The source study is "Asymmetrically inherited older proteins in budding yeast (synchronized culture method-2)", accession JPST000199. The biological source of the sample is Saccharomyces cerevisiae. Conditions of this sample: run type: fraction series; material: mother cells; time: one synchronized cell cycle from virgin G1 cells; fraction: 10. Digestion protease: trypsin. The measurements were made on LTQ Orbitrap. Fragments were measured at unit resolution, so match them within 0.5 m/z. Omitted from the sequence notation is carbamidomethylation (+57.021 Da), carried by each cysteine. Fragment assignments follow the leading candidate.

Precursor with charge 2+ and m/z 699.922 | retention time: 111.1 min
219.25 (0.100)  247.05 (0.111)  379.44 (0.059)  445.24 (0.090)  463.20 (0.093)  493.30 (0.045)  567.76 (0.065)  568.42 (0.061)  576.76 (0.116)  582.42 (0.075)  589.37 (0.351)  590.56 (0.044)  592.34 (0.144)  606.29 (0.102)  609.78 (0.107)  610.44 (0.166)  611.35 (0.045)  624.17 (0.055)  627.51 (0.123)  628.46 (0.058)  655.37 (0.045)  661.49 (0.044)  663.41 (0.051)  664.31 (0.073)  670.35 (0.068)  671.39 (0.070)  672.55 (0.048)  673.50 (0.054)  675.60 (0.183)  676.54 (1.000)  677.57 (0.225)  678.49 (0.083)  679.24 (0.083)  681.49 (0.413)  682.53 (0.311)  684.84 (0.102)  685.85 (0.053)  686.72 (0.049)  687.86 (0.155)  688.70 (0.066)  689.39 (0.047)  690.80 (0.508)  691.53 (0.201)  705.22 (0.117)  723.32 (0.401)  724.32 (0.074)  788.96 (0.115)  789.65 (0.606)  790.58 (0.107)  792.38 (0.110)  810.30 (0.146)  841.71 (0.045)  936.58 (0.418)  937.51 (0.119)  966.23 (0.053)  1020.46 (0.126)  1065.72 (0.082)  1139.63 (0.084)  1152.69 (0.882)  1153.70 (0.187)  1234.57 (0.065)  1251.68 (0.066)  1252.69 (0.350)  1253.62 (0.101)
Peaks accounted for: 219.25: a2 | 247.05: b2 | 379.44: y3 | 445.24: b4-H2O | 463.20: b4 | 576.76: y10^2+ | 589.37: y5 | 590.56: y5 13C | 592.34: b5-H2O | 610.44: b5 | 611.35: b5 13C | 676.54: y6 | 677.57: y6 13C | 690.80: p-H2O^2+ | 723.32: b6 | 724.32: b6 13C | 789.65: y7 | 790.58: y7 13C | 792.38: b7-H2O | 810.30: b7 | 936.58: y8 | 937.51: y8 13C | 1020.46: b9 | 1065.72: y9 | 1152.69: y10 | 1153.70: y10 13C | 1251.68: y11
Proposed peptides:
  FVSEFISPILIK(+6.02) (99%)
Mods: a heavy SILAC label on K12; Calculated monoisotopic mass: 1397.8266 Da; Share of listed intensity explained: 63%; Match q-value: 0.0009; Protein: E3 ubiquitin-protein ligase listerin (RKR1, Q04781); Precursor neutral mass: 1397.829 Da